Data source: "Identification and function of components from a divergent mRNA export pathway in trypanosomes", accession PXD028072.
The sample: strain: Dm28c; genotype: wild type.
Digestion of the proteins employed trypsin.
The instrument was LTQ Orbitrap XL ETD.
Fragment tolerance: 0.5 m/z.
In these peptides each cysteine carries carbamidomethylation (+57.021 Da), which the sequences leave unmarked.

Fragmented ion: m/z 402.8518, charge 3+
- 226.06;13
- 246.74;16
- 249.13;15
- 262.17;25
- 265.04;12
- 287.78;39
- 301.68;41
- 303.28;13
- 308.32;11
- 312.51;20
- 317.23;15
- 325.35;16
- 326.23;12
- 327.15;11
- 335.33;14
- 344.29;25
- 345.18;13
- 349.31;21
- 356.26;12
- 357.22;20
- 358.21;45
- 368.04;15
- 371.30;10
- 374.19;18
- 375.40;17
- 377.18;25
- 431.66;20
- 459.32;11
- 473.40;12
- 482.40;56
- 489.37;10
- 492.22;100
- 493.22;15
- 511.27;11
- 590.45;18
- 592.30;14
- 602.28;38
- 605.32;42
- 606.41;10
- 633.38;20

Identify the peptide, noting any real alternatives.
DKTPCLDDSR, 99%

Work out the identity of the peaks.
492.22 = y(4); 482.40 = y(8)++; 358.21 = b(6)++; 605.32 = y(5); 301.68 = b(5)++; 602.28 = b(5); 377.18 = y(3); 262.17 = y(2); 431.66 = y(7)++; 246.74 = y(4)++; 493.22 = y(4) isotope; 317.23 = a(3); 303.28 = y(5)++; 473.40 = b(8)++ or y(8)-H2O++; 606.41 = y(5) isotope

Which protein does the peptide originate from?
Putative hexose transporter (C3747_630g5, A0A2V2UMQ7), residues 101 to 110 (other genes whose proteins hold it: 24).